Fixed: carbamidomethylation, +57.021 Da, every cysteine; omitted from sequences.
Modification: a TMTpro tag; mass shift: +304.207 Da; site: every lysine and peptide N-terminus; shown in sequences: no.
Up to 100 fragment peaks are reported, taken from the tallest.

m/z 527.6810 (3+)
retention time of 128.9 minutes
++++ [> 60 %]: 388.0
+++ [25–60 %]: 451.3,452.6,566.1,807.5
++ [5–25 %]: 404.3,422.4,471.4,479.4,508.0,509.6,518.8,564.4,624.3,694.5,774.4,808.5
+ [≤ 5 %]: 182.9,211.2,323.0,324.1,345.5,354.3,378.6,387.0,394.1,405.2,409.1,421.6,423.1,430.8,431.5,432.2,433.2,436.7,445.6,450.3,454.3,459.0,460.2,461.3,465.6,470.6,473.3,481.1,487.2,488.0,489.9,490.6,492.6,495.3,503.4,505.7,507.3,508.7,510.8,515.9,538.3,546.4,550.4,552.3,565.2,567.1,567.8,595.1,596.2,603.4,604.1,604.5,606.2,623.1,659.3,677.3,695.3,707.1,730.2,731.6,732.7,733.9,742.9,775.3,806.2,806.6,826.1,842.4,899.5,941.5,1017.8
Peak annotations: y1 +K = 451.3, y2 +L = 564.4, y4 +PI = 774.4, y4++ = 388.0, b3 +FEL = 694.5, b4 +L = 807.5, b4++ = 404.3, b6++ +PI = 509.6, b7++ +L = 566.1, b3 iso1 = 695.3, y4 iso1 = 775.3, b4 iso1 = 808.5
Best hit: FELLPILK (0.99)
Molecular formula: C65[13C]14H131N11[15N]4O17 | Theoretical neutral mass: 1580.0198 Da | Mass error: +0.8 ppm | Share of listed intensity explained: 57% | Bond coverage: 4 of 7 | Taxon: Mus musculus | Neutral mass: 1580.021 Da | Residues whose order the peaks leave open: F1-L3, P5-I6

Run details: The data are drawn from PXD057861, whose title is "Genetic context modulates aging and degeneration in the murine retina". Species: Mus musculus. The sample: material: retina; mixed conditions: nine mouse strains at 4, 12 and 18 months, both sexes, plus pooled carrier channel. The protease here was trypsin. MS/MS on Orbitrap Eclipse, fragmentation by CID. MS2 resolution: low (0.5 m/z tolerance).